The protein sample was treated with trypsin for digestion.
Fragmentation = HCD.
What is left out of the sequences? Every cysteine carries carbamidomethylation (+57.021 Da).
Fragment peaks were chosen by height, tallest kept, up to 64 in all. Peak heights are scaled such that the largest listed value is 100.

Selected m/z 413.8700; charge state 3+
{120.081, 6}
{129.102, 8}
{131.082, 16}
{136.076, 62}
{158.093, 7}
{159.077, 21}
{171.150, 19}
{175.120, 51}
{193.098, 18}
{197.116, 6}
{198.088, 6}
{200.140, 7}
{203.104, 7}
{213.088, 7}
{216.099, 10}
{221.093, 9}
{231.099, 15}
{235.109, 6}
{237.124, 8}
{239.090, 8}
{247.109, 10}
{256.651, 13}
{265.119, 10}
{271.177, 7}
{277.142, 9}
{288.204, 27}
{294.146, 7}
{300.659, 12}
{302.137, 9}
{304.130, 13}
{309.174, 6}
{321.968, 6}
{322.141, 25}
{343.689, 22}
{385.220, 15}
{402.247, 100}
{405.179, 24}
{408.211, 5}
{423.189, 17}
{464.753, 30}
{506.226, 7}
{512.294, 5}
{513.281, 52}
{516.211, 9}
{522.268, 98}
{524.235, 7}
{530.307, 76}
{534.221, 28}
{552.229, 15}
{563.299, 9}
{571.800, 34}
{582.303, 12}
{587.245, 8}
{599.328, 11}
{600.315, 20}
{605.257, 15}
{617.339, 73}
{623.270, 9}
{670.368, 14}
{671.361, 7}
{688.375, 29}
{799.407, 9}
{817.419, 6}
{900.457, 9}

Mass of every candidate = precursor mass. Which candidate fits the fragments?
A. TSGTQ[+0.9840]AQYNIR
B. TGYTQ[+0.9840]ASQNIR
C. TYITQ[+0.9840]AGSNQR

B: TGYTQ[+0.9840]ASQNIR. Matches (b and y ions) = 3 for A, 13 for B and 2 for C.

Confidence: 0.90
Labelled peaks: 131.082 (a2); 136.076 (imm. Y); 158.093 (y1-NH3); 159.077 (b2); 175.120 (y1); 193.098 (int. GY-CO); 198.088 (int. SQ-H2O); 203.104 (int. TQ[+0.9840]-CO); 213.088 (int. TQ[+0.9840]-H2O); 216.099 (int. SQ); 221.093 (int. GY); 231.099 (int. TQ[+0.9840]); 237.124 (int. YT-CO); 247.109 (int. YT-H2O); 265.119 (int. YT); 271.177 (y2-NH3); 288.204 (y2); 294.146 (a3); 300.659 (y5-NH3²⁺); 302.137 (int. TQ[+0.9840]A); 304.130 (b3-H2O); 309.174 (y5²⁺); 322.141 (b3); 385.220 (y3-NH3); 402.247 (y3); 405.179 (b4-H2O); 423.189 (b4); 512.294 (y4-H2O); 513.281 (y4-NH3); 524.235 (a5); 530.307 (y4); 534.221 (b5-H2O); 552.229 (b5); 599.328 (y5-H2O); 600.315 (y5-NH3); 605.257 (b6-H2O); 617.339 (y5); 623.270 (b6); 670.368 (y6-H2O); 688.375 (y6); 799.407 (y7-H2O); 817.419 (y7); 900.457 (y8-H2O)